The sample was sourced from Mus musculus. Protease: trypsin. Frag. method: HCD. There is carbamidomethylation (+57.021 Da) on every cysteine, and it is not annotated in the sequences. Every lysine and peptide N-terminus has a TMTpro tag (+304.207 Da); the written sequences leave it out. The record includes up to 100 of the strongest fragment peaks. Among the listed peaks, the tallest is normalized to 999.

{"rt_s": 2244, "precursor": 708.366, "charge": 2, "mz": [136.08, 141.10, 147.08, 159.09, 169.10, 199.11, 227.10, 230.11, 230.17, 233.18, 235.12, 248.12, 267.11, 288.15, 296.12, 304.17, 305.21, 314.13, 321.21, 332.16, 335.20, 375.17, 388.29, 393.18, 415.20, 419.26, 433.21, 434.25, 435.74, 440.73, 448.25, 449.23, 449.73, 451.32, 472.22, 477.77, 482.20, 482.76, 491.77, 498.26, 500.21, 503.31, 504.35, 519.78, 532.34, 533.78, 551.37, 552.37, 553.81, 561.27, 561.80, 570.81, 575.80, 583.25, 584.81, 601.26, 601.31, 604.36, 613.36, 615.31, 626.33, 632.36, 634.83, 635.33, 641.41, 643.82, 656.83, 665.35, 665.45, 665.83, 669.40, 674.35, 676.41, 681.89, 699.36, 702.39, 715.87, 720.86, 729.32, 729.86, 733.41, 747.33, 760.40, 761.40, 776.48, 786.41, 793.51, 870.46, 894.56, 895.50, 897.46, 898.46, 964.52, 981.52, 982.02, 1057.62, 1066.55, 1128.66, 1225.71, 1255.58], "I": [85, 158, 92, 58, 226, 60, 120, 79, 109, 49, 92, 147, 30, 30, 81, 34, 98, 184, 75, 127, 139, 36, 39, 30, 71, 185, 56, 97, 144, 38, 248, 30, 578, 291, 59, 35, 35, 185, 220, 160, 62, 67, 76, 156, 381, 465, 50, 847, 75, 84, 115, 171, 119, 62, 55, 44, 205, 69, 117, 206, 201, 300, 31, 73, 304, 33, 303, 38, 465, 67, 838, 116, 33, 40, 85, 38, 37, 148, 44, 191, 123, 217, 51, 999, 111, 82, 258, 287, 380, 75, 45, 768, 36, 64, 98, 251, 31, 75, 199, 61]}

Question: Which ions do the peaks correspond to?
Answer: 147.08 y1 +Q | 248.12 y2 +T | 747.33 y6 | 419.26 b1 +N | 532.34 b2 +L | 669.40 b3 +H | 895.50 b5 +PE | 448.25 b5^2 | 491.77 b6^2 +S | 584.81 b7^2 +W | 635.33 b8^2 +T | 230.11 y2-H2O | 729.32 y6-H2O | 964.52 b6-H2O | 482.76 b6-H2O^2 | 575.80 b7-H2O^2 | 626.33 b8-H2O^2 | 504.35 a2 | 641.41 a3 | 699.36 p-H2O^2 | 296.12 internal PES-H2O | 314.13 internal PES | 375.17 internal SWT | 500.21 internal PESW | 601.26 internal PESWT | 159.09 Imm-W | 305.21 tag ion

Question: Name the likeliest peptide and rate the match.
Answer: NLHPESWTQ
Match confidence: almost certain, 99%
Alternative assignments: none found